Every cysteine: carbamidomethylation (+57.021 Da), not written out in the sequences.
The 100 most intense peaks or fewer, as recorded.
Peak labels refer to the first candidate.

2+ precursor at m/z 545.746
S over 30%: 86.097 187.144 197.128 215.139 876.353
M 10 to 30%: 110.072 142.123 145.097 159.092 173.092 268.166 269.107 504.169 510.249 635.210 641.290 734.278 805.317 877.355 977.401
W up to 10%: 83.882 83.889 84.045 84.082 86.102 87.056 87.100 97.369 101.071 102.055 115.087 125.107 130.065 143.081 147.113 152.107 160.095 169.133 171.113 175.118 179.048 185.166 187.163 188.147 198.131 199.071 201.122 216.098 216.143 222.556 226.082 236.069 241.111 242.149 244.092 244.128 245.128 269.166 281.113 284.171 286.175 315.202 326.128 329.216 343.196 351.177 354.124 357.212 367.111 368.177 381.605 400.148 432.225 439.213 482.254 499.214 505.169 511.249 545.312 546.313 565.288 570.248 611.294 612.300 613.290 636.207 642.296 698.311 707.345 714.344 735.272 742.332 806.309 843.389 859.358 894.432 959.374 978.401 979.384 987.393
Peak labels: immonium L/I (86.097), immonium L/I M+1 (87.100), immonium H (110.072), int(AA-CO) (115.087), int(AA) (143.081), int(TA-CO) (145.097), int(AV) (171.113), int(TA) (173.092), y1 (179.048), a2 (187.144), a2 M+1 (188.147), b2-H2O (197.128), b2-H2O M+1 (198.131), b2 (215.139), b2 M+1 (216.143), y2 (236.069), int(MH-CO) (241.111), int(AAV) (242.149), int(TAA) (244.128), int(TAA) M+1 (245.128), b3-H2O (268.166), int(MH) (269.107), b3-H2O M+1 (269.166), b3 (286.175), int(HMG) (326.128), a4 (329.216), int(TAAV) (343.196), b4 (357.212), y3 (367.111), int(VMH) (368.177), int(MHM) (400.148), int(AVMH) (439.213), int(VMHM) (499.214), y4 (504.169), y4 M+1 (505.169), y5 (635.210), y6 (734.278), y7 (805.317), y8 (876.353), y8 M+1 (877.355), b9-H2O (894.432), y9 (977.401), y9 M+1 (978.401)
Possible sequences:
- ITAAVMHMGC | confident, 99%
PTMs: only the fixed ones | Matched intensity: 74% | Backbone bonds with an ion: 9 of 9 | Source protein: Myosin heavy chain, muscle (PSYICH_LOCUS1747, A0A9P0CBR1) | Residues the ladder does not order: none

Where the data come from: The sample derives from Psylliodes chrysocephalus. Sample details: material: whole body, adult females (pool of 4). Proteins were proteolysed with trypsin. MS/MS on Q Exactive, fragmentation by HCD.